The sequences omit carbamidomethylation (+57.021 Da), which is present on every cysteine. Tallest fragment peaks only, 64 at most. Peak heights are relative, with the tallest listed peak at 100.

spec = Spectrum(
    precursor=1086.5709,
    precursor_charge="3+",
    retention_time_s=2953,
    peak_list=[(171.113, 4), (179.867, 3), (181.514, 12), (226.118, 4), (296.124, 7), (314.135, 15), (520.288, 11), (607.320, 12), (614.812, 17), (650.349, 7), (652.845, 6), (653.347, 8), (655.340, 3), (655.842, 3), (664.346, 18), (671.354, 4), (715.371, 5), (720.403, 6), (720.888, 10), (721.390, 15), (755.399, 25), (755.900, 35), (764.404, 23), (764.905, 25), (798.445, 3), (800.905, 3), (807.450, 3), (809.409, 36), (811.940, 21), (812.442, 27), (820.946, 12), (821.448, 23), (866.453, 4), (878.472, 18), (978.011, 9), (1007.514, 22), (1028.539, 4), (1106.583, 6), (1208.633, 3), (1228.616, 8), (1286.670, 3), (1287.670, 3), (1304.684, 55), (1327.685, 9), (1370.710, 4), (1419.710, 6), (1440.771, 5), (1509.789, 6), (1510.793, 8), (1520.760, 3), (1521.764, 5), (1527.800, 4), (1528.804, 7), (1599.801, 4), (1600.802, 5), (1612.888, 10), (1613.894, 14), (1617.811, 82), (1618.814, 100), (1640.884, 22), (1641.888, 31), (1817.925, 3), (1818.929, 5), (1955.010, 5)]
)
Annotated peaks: 520.288 [y4]; 607.320 [y5]; 720.403 [y6]; 821.448 [y7]; 878.472 [y8]; 1007.514 [y9]; 1106.583 [y10]; 1304.684 [y12]; 652.845 [y12++]; 1419.710 [y13]; 1520.760 [y14]; 1617.811 [y15]; 809.409 [y15++]; 1817.925 [y17]; 1028.539 [b9]; 1228.616 [b11]; 614.812 [b11++]; 1327.685 [b12]; 664.346 [b12++]; 1440.771 [b13]; 720.888 [b13++]; 1527.800 [b14]; 764.404 [b14++]; 1640.884 [b15]; 820.946 [b15++]; 1286.670 [y12-H2O]; 1599.801 [y15-H2O]; 226.118 [b2-H2O]; 655.340 [b12-H2O++]; 1509.789 [b14-H2O]; 755.399 [b14-H2O++]; 811.940 [b15-H2O++]; 1612.888 [a15]; 171.113 [internal-AV]; 296.124 [internal-PTD-H2O]; 314.135 [internal-PTD]; 653.347 [y12++ iso1]; 655.842 [b12-H2O++ iso1]; 721.390 [b13++ iso1]; 755.900 [b14-H2O++ iso1]; 764.905 [b14++ iso1]; 812.442 [b15-H2O++ iso1]; 1287.670 [y12-H2O iso1]; 1510.793 [b14-H2O iso1]; 1521.764 [y14 iso1]; 1528.804 [b14 iso1]; 1600.802 [y15-H2O iso1]; 1613.894 [a15 iso1]; 1618.814 [y15 iso1]; 1641.888 [b15 iso1]; 1818.929 [y17 iso1]
Candidate: DKTEALRVDEAVLSIPTDPTVEGTLSPTFR - 0.99
Mods: none | Mass error: +2.5 ppm | Explained intensity: 93% | Cleavages seen: 16 of 29 | From protein: Tektin (CHLREDRAFT_24358, A8J8F6)

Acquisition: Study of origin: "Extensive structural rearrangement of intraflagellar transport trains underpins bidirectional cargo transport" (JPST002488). Species sampled: Chlamydomonas reinhardtii. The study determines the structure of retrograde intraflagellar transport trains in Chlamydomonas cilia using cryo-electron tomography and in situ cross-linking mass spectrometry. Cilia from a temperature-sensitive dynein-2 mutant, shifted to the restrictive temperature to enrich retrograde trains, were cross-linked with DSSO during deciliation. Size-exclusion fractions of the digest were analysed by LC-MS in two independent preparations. Sample conditions: strain: CC-4422 (dhc1b-3, mt+); genotype: dhc1b-3 temperature-sensitive dynein-2 heavy chain mutant; material: cilia; treatment: 34 °C for 10 hours, in situ DSSO cross-linking; medium: Tris-acetate-phosphate (TAP); extract: DSSO cross-linked peptides, size exclusion chromatography fraction; fraction: SEC B2. Proteins were subjected to digestion with trypsin. Mass spectrometer used: Orbitrap Eclipse.